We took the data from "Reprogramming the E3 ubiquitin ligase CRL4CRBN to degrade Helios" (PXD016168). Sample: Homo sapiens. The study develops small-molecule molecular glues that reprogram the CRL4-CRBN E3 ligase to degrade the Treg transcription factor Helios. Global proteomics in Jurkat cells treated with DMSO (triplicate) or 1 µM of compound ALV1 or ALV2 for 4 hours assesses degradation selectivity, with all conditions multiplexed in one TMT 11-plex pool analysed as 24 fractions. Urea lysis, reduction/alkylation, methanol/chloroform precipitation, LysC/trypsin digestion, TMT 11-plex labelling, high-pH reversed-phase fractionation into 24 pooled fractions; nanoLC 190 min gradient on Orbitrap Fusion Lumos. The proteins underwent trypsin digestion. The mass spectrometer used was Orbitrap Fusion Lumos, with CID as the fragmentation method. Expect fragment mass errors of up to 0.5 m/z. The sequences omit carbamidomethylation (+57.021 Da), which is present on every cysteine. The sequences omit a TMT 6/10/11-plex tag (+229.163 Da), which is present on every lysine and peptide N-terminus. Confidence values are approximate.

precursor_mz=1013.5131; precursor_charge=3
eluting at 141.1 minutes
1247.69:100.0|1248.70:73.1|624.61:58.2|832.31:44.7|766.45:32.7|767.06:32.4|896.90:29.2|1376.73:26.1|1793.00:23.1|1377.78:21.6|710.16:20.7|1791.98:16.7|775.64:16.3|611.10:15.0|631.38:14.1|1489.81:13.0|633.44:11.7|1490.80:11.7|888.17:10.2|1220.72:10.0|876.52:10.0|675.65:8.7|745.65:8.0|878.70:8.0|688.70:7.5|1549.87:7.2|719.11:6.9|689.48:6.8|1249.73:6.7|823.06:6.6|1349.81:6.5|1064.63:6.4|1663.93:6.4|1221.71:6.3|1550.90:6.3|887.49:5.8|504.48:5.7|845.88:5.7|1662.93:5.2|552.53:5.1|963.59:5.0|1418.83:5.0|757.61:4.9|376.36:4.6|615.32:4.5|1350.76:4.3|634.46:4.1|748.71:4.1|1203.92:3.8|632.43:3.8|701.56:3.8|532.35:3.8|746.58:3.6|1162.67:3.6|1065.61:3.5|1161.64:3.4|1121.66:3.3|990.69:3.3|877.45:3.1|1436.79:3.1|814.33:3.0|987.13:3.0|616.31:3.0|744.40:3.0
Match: NTSVGSTSTGVESILEPCDEIEQK
Match probability: 0.99
Modified residues: only the fixed ones; Chemical formula: C121[13C]8H214N30[15N]2O49S
Labelled peaks: 376.36 = y1, 504.48 = y2, 532.35 = b3, 611.10 = b11^2, 624.61 = y8^2, 631.38 = b4, 632.43 = b4+i, 633.44 = y3, 634.46 = y3+i, 675.65 = b12^2, 710.16 = b13-H2O^2, 719.11 = b13^2, 745.65 = y10^2, 766.45 = b14-H2O^2, 775.64 = b14^2, 823.06 = b15-H2O^2, 832.31 = b15^2, 876.52 = b7, 877.45 = b7+i, 887.49 = b16-H2O^2, 896.90 = b16^2, 963.59 = b8, 990.69 = y6, 1064.63 = b9, 1065.61 = b9+i, 1121.66 = b10, 1220.72 = b11, 1221.71 = b11+i, 1247.69 = y8, 1248.70 = y8+i, 1349.81 = b12, 1350.76 = b12+i, 1376.73 = y9, 1377.78 = y9+i, 1418.83 = b13-H2O, 1436.79 = b13, 1489.81 = y10, 1490.80 = y10+i, 1549.87 = b14, 1550.90 = b14+i, 1662.93 = b15, 1663.93 = b15+i, 1791.98 = b16